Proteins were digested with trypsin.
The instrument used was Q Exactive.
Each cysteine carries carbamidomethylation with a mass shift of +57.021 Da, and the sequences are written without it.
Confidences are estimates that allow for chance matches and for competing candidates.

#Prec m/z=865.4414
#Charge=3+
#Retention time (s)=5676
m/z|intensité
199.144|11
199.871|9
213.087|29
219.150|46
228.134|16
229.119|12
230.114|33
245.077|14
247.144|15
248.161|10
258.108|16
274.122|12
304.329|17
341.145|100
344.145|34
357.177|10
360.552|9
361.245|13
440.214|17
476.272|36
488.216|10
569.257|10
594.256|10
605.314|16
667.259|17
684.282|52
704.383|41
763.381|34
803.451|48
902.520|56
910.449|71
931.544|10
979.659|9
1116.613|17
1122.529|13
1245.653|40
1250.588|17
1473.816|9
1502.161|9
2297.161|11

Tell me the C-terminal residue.
Lysine (K)

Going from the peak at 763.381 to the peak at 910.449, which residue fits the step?
The gap is 147.068, which matches phenylalanine (F), residue mass 147.068.

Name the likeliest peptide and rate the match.
KFVQEMFPDQVEDVVVVEDLTK
Match probability: 99%

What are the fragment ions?
m/z 248.16: y2
m/z 361.25: y3
m/z 476.27: y4
m/z 605.31: y5
m/z 704.38: y6
m/z 803.45: y7
m/z 902.52: y8
m/z 1116.61: y10
m/z 1245.65: y11
m/z 763.38: b6
m/z 910.45: b7
m/z 1122.53: b9
m/z 1250.59: b10
m/z 199.14: internal VV
m/z 213.09: internal PD
m/z 219.15: internal FV-CO
m/z 228.13: internal VQ
m/z 229.12: internal VE
m/z 230.11: internal QE-CO
m/z 245.08: internal ED
m/z 247.14: internal FV
m/z 258.11: internal QE
m/z 341.15: internal PDQ
m/z 344.15: internal VED
m/z 357.18: internal VQE
m/z 440.21: internal PDQV
m/z 488.22: internal VQEM
m/z 569.26: internal PDQVE
m/z 684.28: internal PDQVED

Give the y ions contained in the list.
y2, y3, y4, y5, y6, y7, y8, y10 and y11.

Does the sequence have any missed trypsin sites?
Missed after K1; count 1.

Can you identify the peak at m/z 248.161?
mz=248.161; ion=y2; description=the last 2 residues (TK), charge 1+